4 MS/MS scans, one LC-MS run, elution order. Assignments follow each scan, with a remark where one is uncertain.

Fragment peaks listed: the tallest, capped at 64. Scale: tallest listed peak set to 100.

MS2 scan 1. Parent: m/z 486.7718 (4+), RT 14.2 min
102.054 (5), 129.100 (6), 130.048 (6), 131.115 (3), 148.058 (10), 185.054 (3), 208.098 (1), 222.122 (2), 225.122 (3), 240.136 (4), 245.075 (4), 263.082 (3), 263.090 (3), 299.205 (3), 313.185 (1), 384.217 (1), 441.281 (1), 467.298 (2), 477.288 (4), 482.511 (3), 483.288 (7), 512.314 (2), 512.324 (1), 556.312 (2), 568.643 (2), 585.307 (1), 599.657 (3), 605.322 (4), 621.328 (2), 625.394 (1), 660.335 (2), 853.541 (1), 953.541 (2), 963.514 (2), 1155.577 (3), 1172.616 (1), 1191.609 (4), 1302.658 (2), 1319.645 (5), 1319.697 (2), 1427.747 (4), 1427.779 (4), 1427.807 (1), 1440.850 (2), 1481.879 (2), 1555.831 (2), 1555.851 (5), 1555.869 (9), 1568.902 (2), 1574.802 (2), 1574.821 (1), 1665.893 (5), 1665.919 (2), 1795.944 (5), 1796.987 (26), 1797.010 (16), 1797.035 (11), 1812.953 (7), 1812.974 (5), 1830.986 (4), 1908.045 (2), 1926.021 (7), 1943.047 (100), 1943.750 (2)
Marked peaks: -
Peptide call: none found

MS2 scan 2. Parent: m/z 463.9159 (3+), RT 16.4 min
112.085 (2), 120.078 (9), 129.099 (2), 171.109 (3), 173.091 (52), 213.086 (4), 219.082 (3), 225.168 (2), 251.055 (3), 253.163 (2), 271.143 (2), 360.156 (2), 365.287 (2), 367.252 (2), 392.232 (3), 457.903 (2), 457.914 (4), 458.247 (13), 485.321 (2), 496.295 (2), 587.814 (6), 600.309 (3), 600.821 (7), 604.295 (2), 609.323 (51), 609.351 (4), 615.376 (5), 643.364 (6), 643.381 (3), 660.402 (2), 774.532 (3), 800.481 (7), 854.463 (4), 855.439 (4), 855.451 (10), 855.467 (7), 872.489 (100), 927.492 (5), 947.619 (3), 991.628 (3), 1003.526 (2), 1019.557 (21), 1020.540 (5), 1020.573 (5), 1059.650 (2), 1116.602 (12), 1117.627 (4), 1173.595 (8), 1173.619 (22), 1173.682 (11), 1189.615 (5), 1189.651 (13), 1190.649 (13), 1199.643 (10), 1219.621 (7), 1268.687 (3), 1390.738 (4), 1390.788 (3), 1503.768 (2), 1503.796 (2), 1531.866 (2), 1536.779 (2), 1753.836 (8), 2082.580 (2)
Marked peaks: [(173.091, "y2 +PG"), (660.402, "b5"), (872.489, "b7 +PD"), (1019.557, "b8 +F"), (1116.602, "b9 +P"), (609.323, "b10^2 +T"), (253.163, "b2-NH3"), (496.295, "b4-NH3"), (643.364, "b5-NH3"), (854.463, "b7-H2O"), (855.451, "b7-NH3"), (1199.643, "b10-H2O"), (600.309, "b10-H2O^2"), (600.821, "b10-NH3^2"), (457.914, "precursor-H2O^3"), (458.247, "precursor-NH3^3"), (213.086, "int(PD)"), (360.156, "int(FPD)"), (112.085, "imm. R-NH3"), (120.078, "imm. F"), (1020.573, "b8 M+1")]
Peptide call: RIRSFPDFPTPG
Match probability: 0.90
Elemental formula: C64H96N18O17
Share of listed intensity explained: 62%
Cleavages seen: 5 of 11

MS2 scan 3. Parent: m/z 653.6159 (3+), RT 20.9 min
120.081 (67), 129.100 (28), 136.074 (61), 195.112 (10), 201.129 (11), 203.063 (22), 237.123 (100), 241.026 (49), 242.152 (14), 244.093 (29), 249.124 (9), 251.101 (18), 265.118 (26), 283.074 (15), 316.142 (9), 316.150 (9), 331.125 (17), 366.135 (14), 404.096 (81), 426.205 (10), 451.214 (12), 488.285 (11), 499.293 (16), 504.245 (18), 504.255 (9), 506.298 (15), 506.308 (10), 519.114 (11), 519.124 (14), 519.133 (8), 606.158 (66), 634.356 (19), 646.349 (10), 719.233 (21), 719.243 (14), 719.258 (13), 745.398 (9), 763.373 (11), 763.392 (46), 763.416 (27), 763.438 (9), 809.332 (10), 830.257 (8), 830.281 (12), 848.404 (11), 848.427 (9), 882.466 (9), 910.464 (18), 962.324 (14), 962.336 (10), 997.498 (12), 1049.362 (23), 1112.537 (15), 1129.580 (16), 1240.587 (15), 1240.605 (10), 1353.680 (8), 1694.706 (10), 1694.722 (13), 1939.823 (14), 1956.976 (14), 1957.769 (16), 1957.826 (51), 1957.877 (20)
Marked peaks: -
Peptide call: unassigned

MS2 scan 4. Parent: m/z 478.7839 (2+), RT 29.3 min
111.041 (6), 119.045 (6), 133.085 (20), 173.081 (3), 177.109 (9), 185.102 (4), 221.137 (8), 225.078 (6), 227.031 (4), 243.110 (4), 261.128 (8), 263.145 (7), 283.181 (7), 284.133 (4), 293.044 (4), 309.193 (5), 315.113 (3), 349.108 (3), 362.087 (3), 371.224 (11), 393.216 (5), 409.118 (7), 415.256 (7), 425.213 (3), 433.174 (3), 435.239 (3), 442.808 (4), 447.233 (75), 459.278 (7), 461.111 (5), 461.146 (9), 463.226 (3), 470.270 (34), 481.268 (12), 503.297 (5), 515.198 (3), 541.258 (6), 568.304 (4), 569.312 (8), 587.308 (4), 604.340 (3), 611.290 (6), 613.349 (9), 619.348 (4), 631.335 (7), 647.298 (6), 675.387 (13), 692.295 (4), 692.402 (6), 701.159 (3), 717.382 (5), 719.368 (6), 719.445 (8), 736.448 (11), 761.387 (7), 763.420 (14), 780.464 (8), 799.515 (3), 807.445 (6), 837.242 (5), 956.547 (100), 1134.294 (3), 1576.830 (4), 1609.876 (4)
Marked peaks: -
Peptide call: no peptide assigned

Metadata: Organism: Homo sapiens. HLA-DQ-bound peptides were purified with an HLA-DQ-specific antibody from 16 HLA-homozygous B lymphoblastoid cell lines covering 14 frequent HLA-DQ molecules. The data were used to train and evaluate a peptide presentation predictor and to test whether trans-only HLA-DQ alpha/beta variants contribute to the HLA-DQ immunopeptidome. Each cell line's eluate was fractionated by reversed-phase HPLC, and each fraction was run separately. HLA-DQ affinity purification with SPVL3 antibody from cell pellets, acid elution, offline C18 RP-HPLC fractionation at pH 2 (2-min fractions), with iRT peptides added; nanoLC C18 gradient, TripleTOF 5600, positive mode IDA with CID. Conditions of this sample: run type: fraction series; strain: IHW09061; material: HLA-homozygous B lymphoblastoid cells; medium: RPMI with 15% fetal bovine serum and sodium pyruvate; extract: HLA-DQ-bound peptides (SPVL3 antibody affinity eluate); fraction: RP-HPLC fraction 22. No enzymatic digestion preceded the measurement of these peptides. Run on TripleTOF 5600.